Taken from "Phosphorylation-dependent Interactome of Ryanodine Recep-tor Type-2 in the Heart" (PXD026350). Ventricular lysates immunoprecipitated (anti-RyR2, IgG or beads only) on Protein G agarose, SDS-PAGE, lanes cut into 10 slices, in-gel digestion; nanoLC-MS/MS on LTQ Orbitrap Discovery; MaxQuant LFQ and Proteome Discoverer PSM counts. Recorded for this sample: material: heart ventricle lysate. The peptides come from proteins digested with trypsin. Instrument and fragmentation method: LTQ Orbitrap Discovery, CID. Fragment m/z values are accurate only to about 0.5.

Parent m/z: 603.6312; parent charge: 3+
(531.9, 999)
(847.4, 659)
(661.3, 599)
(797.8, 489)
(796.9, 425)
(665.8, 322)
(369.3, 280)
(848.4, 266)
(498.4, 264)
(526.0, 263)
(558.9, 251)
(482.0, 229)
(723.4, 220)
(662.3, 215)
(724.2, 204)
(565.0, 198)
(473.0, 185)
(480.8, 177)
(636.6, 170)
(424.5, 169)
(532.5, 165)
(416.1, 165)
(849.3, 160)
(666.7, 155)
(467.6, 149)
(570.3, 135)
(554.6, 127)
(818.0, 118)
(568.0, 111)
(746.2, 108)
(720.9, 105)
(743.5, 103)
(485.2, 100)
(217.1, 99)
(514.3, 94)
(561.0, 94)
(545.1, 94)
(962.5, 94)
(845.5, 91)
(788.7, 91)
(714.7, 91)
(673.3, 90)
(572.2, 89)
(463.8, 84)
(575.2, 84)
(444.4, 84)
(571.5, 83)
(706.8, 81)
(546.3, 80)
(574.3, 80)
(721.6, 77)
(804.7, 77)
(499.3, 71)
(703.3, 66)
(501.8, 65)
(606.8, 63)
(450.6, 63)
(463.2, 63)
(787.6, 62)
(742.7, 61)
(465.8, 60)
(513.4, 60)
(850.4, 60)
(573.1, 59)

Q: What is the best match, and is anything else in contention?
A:
  TDFDKNKIWYEH(+57.02)R | 90%

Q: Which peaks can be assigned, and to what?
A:
217.1,b2+
369.3,y2+
480.8,y6++
482.0,b8++
498.4,y3+
499.3,y3+ isotope
531.9,y11+++
545.1,y7++
570.3,y12+++
575.2,b9++
661.3,y4+
662.3,y4+ isotope
665.8,y9++
703.3,b6-H2O+
720.9,b11++
723.4,y10++
796.9,y11++
818.0,b12++
847.4,y5+
848.4,y5+ isotope
962.5,b8+